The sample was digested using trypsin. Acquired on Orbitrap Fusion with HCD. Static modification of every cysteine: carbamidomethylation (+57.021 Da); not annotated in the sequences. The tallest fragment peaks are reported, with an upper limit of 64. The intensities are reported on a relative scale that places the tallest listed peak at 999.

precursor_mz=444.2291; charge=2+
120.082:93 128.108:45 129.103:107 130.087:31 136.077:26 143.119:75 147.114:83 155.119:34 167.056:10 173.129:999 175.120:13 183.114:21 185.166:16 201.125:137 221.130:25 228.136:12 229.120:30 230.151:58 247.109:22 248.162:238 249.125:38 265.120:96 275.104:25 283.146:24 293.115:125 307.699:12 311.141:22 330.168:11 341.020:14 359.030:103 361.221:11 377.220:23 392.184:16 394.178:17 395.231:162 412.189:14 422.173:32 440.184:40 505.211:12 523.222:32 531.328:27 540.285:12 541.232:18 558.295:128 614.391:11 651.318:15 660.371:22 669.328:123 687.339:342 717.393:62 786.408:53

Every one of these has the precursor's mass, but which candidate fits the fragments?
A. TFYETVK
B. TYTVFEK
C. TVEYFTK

Candidate C: TVEYFTK. Matched b and y ions per candidate: 5 for A, 3 for B and 8 for C.

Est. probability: 99%
Peak annotations: immonium F at 120.082 | y1-H2O at 129.103 | y1-NH3 at 130.087 | immonium Y at 136.077 | y1 at 147.114 | a2 at 173.129 | b2-H2O at 183.114 | b2 at 201.125 | internal FT-CO at 221.130 | internal VE at 229.120 | y2-H2O at 230.151 | y2 at 248.162 | internal FT at 249.125 | internal EY-CO at 265.120 | internal EY-H2O at 275.104 | internal YF-CO at 283.146 | internal EY at 293.115 | internal YF at 311.141 | b3 at 330.168 | y3-H2O at 377.220 | internal VEY at 392.184 | internal YFT-H2O at 394.178 | y3 at 395.231 | internal YFT at 412.189 | internal EYF-H2O at 422.173 | internal EYF at 440.184 | y4-H2O at 540.285 | internal EYFT at 541.232 | y4 at 558.295 | y5-H2O at 669.328 | y5 at 687.339 | y6 at 786.408